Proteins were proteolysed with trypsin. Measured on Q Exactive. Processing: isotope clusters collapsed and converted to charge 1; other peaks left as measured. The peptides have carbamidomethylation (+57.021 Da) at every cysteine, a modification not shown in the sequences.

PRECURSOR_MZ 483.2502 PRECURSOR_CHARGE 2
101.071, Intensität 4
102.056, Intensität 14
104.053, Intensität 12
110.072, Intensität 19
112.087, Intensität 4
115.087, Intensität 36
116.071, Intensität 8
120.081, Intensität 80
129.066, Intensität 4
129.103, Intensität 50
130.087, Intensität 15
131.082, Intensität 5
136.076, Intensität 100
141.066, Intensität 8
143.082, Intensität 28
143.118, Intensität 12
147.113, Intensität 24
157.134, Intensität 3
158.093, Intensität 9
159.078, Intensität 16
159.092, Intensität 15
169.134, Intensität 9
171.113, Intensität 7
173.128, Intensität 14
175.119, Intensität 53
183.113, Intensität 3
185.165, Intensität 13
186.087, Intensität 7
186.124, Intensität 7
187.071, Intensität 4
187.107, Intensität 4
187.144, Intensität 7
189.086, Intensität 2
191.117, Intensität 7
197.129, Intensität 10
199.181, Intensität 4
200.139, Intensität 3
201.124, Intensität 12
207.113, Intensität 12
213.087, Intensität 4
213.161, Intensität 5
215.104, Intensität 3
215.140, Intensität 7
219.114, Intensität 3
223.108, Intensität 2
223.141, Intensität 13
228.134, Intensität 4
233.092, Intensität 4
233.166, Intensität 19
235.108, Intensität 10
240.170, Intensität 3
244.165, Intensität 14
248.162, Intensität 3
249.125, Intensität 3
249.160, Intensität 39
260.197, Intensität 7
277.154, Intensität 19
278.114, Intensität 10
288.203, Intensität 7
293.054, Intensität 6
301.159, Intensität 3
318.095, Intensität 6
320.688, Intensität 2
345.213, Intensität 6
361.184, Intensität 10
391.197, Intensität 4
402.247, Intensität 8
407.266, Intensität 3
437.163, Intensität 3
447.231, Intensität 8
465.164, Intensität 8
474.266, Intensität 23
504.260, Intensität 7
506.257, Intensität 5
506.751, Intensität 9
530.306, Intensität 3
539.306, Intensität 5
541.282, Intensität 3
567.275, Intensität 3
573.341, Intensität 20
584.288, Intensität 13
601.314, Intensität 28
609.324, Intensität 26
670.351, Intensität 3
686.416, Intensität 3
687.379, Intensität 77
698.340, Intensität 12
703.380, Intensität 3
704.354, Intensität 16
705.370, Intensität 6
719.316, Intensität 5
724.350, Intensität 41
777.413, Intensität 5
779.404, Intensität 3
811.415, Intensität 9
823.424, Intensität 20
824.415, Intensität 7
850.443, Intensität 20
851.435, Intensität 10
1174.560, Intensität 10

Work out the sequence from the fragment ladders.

The 2+ precursor ion, m/z 483.2502, has neutral mass 964.486 Da.

y ions read from the C-terminal end; the starting point is water plus a proton (19.018):
y1 147.113: +128.095 = K
y2 260.197: +113.084 = L/I
y3 407.266: +147.069 = F
y5 609.324: +202.058 = a gap that fits A + M, or D + S (order open)
y6 724.350: +115.026 = D
y7 823.424: +99.074 = V
MH+ exceeds the last y ion by 142.07, corresponding to a gap consistent with A + A

Combined: (142.07 Da)VD(202.058 Da)FLK. These steps give only the mass of each gap. L is written for L/I.

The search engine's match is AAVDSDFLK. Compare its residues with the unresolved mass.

AA accounts for the 142.07 gap (calc. 142.074).
SD accounts for the 202.058 gap (calc. 202.059).
The whole peptide comes to 964.487 Da, against 964.486 measured.

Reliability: 98%
Marked peaks: 115.087: a2 | 120.081: F immonium | 129.103: y1-H2O | 130.087: y1-NH3 | 143.082: b2 | 147.113: y1 | 260.197: y2 | 318.095: internal DSD | 407.266: y3 | 465.164: internal DSDF | 609.324: y5 | 724.350: y6 | 823.424: y7